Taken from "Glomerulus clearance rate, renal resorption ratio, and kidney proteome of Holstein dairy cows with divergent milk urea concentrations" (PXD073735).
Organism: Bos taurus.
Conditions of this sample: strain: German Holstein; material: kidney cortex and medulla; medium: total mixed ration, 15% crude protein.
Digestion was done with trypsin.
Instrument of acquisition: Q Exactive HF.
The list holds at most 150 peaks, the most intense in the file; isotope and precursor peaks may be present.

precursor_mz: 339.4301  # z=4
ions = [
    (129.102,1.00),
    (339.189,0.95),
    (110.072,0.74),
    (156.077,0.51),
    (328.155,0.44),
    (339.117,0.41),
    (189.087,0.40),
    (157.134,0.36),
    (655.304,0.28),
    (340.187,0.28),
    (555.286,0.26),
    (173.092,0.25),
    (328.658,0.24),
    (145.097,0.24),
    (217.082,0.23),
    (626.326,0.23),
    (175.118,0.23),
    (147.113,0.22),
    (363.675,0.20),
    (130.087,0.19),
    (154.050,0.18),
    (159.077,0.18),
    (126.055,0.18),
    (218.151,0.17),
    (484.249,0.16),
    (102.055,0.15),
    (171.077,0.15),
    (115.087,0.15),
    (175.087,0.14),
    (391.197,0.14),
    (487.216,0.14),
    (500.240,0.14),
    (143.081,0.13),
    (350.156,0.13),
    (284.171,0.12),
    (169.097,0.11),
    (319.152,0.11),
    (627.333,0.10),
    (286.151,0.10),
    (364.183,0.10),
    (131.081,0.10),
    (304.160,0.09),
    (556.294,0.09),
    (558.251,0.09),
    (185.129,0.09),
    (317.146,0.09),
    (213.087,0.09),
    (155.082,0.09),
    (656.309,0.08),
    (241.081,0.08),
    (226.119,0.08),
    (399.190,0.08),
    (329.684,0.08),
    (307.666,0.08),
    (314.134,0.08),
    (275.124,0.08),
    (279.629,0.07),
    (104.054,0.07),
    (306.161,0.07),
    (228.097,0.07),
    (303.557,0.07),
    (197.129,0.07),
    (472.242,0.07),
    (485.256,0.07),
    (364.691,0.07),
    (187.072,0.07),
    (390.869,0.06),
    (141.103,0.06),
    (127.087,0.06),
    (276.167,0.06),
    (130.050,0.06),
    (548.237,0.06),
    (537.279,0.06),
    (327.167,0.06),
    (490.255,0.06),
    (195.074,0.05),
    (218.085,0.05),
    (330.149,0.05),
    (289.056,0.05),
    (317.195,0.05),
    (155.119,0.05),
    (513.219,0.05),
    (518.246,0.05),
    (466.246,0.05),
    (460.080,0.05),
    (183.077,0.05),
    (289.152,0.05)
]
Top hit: ALKASSAAPAHGHH
Confidence: 99%
Could also be: nothing close
Formula: C58H91N21O17 | Mass error: +0.8 ppm | Share of listed intensity explained: 27% | Bond coverage: 8 of 13 | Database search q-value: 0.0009 | From protein: ATP synthase F(0) complex subunit j, mitochondrial (ATP5MJ, P14790) | Protein positions: 47-60 | Order not fixed by the main ion series: A1-L2, K3-S6, G12-H13
Assignments:
- 110.07: imm(H)
- 156.08: y1
- 157.13: a2
- 185.13: b2
- 275.12: y2-H2O
- 279.63: y5++
- 317.15: int(ASSA)
- 327.17: int(SAAP)
- 328.16: y6++
- 328.66: y6++ isotope
- 350.16: y3
- 363.68: y7++
- 390.87: y12+++
- 399.19: y8++
- 487.22: y4
- 558.25: y5
- 655.30: y6
- 656.31: y6 isotope